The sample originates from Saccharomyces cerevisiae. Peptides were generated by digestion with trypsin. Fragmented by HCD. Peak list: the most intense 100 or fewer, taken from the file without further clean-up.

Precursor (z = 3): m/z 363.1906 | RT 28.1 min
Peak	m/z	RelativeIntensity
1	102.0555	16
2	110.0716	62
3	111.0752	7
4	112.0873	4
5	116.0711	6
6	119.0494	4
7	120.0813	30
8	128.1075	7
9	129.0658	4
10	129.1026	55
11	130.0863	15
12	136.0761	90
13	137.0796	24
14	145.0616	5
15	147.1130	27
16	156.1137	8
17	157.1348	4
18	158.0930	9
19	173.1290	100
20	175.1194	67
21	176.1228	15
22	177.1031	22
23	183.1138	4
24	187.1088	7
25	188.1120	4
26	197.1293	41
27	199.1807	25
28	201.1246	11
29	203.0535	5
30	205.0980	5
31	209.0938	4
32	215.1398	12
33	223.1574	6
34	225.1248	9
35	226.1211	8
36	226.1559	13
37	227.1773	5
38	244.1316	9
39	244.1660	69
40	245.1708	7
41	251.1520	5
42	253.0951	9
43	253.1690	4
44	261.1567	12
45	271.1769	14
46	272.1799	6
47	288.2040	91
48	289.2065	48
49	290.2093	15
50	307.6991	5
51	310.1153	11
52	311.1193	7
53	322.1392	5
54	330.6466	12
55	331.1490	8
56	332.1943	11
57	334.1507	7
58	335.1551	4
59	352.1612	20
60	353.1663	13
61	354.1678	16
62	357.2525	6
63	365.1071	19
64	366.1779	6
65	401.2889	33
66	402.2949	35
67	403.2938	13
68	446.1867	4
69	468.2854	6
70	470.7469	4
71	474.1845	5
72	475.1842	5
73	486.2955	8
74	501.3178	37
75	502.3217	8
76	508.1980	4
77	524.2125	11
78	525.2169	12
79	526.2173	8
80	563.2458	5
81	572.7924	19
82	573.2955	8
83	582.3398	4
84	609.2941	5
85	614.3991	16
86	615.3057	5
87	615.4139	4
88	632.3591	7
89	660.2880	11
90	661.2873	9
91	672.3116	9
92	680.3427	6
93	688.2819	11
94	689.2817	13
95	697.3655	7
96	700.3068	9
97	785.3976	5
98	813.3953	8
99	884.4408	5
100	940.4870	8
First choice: FDKDHIANK, probability 90%
Modifications: none; Calculated mass: 1086.5458 Da; Explained intensity: 17%; Source protein: Probable NADPH:adrenodoxin oxidoreductase, mitochondrial (ARH1, P48360); Protein positions: 379-387; Protein's organism: Saccharomyces cerevisiae; Order taken from the database: D2-K3, H5-I6
Ion assignments: 147.1130 is y1+ | 261.1567 is y2+ | 332.1943 is y3+ | 582.3398 is y5+ | 697.3655 is y6+ | 940.4870 is y8+ | 470.7469 is y8++ | 129.1026 is y1-H2O+ | 130.0863 is y1-NH3+ | 244.1316 is y2-NH3+ | 680.3427 is y6-NH3+ | 110.0716 is immonium H | 120.0813 is immonium F | 111.0752 is immonium H isotope